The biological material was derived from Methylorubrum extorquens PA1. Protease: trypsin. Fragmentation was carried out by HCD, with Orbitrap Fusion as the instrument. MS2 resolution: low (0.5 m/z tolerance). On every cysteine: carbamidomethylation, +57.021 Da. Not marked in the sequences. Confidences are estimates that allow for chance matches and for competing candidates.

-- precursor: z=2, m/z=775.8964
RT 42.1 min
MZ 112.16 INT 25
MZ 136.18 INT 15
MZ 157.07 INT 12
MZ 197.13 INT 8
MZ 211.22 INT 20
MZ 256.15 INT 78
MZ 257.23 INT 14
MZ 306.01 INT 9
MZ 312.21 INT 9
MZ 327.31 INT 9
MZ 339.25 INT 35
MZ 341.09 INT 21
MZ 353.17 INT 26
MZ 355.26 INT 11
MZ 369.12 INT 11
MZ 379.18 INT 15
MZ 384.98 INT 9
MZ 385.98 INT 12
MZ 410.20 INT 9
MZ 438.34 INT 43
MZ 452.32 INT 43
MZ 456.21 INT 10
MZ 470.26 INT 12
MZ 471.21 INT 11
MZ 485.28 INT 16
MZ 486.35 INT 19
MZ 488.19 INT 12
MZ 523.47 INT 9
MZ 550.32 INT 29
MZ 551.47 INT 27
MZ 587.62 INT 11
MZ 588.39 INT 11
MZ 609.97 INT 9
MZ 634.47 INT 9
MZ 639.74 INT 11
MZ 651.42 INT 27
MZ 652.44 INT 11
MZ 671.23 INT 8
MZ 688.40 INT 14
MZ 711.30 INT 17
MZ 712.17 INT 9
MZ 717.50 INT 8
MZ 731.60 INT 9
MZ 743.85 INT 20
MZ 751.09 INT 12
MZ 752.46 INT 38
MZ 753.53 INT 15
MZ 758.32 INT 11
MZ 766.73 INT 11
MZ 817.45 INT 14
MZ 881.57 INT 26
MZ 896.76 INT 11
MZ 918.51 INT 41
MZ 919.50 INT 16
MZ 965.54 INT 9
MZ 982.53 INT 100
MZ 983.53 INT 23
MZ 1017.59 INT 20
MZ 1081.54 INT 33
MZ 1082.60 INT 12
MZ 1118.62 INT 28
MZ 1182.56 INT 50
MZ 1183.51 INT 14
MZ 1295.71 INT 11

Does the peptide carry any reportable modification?
Yes. Reportable: oxidation on M14.

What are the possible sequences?
VGVITVTETTGNGM(+15.99)R
How sure: very strong

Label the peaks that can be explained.
379.18 = y3, 550.32 = y5, 651.42 = y6, 752.46 = y7, 881.57 = y8, 982.53 = y9, 1081.54 = y10, 1182.56 = y11, 1295.71 = y12, 256.15 = b3, 470.26 = b5, 452.32 = b5-H2O, 652.44 = y6 13C, 753.53 = y7 13C, 983.53 = y9 13C, 1082.60 = y10 13C, 1183.51 = y11 13C

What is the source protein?
ATP synthase epsilon chain (atpC, A0A1S1P610), residues 47 to 61.

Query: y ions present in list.
y3, y5, y6, y7, y8, y9, y10, y11 and y12.